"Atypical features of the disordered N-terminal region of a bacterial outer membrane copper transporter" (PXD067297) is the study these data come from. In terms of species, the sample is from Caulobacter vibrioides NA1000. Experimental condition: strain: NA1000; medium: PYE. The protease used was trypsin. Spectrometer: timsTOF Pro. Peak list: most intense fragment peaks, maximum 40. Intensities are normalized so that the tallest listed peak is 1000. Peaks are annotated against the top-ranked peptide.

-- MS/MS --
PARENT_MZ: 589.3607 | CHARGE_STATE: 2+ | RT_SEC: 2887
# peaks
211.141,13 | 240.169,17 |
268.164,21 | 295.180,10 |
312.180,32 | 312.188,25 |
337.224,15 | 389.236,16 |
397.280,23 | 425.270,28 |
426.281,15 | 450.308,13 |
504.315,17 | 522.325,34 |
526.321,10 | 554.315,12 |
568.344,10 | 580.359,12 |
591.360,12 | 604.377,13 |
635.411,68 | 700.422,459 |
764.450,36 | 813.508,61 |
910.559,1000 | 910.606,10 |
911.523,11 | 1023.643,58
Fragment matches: 389.236 is y3 +IEK | 700.422 is y6 +PTL | 813.508 is y7 +L | 910.559 is y8 +P | 1023.643 is y9 +I | 268.164 is b3 +GPI | 240.169 is a3 | 580.359 is precursor-H2O 2+ | 522.325 is internal PLPTL | 554.315 is internal PTLIE | 635.411 is internal PLPTLI
Best candidate: GPIPLPTLIEK
Estimated probability: 0.99
Calculated mass: 1176.7118 Da; Error: -4.2 ppm; Matched intensity: 86%; Cleavages seen: 5 of 10; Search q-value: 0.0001; From protein: Small ribosomal subunit protein uS10 (rpsJ, B8H4D3); Taxon: Caulobacter vibrioides; Order not shown by the fragments: G1-P2, P6-L8, I9-K11